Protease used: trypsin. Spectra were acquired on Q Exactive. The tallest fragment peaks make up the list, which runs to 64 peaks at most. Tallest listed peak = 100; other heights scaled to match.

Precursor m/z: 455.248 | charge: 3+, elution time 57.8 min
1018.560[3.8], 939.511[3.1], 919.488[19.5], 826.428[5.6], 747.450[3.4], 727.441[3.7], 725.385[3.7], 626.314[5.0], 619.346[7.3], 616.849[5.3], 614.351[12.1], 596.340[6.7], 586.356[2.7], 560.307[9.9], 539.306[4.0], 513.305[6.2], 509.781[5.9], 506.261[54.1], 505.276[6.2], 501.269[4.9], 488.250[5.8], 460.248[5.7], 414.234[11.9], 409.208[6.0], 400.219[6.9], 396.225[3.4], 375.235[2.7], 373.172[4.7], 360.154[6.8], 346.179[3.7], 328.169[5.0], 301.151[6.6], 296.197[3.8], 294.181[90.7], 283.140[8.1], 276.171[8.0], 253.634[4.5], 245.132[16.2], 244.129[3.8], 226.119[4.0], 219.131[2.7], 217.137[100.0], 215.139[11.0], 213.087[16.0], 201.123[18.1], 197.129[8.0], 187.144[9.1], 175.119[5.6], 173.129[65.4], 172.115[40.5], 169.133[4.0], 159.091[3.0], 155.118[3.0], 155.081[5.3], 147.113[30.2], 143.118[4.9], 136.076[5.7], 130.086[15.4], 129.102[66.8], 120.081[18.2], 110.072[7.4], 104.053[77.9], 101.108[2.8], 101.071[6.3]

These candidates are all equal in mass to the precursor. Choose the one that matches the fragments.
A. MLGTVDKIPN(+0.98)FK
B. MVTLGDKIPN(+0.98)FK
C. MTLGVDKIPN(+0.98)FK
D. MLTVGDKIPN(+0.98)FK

Final answer: D, MLTVGDKIPN(+0.98)FK. How many b and y ions does each candidate match? 10 for A, 10 for B, 11 for C and 14 for D.

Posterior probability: 99%
Fragment ions:
101.108,immonium K
104.053,immonium M
120.081,immonium F
129.102,y(1)-H2O
130.086,y(1)-NH3
147.113,y(1)
173.129,TV-CO internal
187.144,LT-CO internal
197.129,LT-H2O internal
201.123,TV internal
213.087,PN(+0.98) internal
215.139,LT internal
217.137,a(2)
244.129,DK internal
245.132,b(2)
253.634,y(4) 2+
276.171,y(2)-H2O
294.181,y(2)
301.151,GDK internal
328.169,b(3)-H2O
346.179,b(3)
360.154,PN(+0.98)F internal
373.172,TVGD internal
400.219,VGDK internal
409.208,y(3)
414.234,GDKI internal
460.248,y(8) 2+
488.250,y(4)-H2O
501.269,y(9)-NH3 2+
506.261,y(4)
509.781,y(9) 2+
560.307,y(10) 2+
616.849,y(11) 2+
619.346,y(5)
919.488,y(8)
1018.560,y(9)